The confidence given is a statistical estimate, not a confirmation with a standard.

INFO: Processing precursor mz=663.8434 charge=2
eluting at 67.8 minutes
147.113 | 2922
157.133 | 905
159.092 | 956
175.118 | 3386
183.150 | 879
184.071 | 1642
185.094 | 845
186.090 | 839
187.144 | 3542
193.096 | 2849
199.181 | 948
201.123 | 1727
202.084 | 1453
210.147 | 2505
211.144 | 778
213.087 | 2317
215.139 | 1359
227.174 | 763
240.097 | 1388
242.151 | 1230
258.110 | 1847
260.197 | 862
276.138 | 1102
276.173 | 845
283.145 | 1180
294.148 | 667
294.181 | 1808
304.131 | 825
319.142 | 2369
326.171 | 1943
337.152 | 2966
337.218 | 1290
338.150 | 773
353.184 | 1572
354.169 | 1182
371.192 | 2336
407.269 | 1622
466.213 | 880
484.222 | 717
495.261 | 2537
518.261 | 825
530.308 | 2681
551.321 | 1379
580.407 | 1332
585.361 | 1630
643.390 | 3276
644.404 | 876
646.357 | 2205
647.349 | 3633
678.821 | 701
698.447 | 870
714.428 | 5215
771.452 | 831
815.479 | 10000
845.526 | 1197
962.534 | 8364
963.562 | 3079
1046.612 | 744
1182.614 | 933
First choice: GSGYFTAIQNLR
Match confidence: 99%
Mods: none | Formula: C59H91N17O18 | Calculated mass: 1325.6728 Da | Error: -0.4 ppm | Bond coverage: 8 of 11 | Specificity: one end was not made by the enzyme
Labelled peaks: y7 = 815.479 | y8 = 962.534 | y6 = 714.428 | y1 = 175.118 | y5 = 643.390 | y4 = 530.308 | b3-H2O = 184.071 | b3 = 202.084 | y10 = 1182.614

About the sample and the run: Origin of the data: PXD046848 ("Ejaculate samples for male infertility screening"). Sample species: Homo sapiens. The study compares the proteome of whole ejaculate with the proteomes of seminal plasma and spermatozoa separated from the same ejaculate. The aim is to judge whether ejaculate can serve as a simple specimen for protein markers of male fertility. Semen came from three healthy normozoospermic fertile donors; each fraction was measured by label-free shotgun proteomics with technical replicate injections. Conditions of this sample: material: whole ejaculate; clinical group: healthy normozoospermic fertile. The proteins were cleaved with trypsin. Instrument: Q Exactive HF.